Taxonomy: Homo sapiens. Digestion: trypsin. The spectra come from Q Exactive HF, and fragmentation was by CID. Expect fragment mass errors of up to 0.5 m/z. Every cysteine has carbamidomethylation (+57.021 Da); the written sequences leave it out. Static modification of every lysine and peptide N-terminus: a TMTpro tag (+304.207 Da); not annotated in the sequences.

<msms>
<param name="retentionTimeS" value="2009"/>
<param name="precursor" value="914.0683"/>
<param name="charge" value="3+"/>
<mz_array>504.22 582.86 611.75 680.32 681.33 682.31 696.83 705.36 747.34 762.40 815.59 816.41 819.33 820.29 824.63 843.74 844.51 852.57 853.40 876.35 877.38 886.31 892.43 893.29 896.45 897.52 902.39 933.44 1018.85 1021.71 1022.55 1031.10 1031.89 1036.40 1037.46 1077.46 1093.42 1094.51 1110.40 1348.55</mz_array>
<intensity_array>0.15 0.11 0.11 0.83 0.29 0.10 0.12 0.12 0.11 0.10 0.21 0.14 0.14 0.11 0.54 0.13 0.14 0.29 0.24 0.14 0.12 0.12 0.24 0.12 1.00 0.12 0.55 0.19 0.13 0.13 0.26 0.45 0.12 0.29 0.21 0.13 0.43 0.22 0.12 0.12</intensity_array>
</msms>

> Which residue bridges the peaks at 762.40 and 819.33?
It works out to 56.93, which fits glycine (G) (residue mass 57.02).

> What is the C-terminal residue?
Arginine [R].

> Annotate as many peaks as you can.
  504.22 y6
  705.36 y9
  762.40 y10
  819.33 y11
  876.35 y12
  933.44 y13
  1077.46 y15
  582.86 y16 2+
  611.75 y17 2+
  696.83 y20 2+
  747.34 y21 2+
  824.63 y23 2+
  896.45 y25 2+
  1031.10 y28 2+
  680.32 b4
  892.43 b6
  1036.40 b8
  1093.42 b9
  1348.55 b12
  681.33 b4 isotope
  893.29 b6 isotope
  1037.46 b8 isotope
  1094.51 b9 isotope

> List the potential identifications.
SCGAPDGSGPGTGGGGSGSGGGGGGSGGGSAR
ID confidence: firm

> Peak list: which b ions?
b4, b6, b8, b9 and b12.

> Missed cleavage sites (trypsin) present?
It has none.

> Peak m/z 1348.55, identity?
m/z 1348.55 is labelled b12, which refers to the first 12 residues (SCGAPDGSGPGT), charge 1+.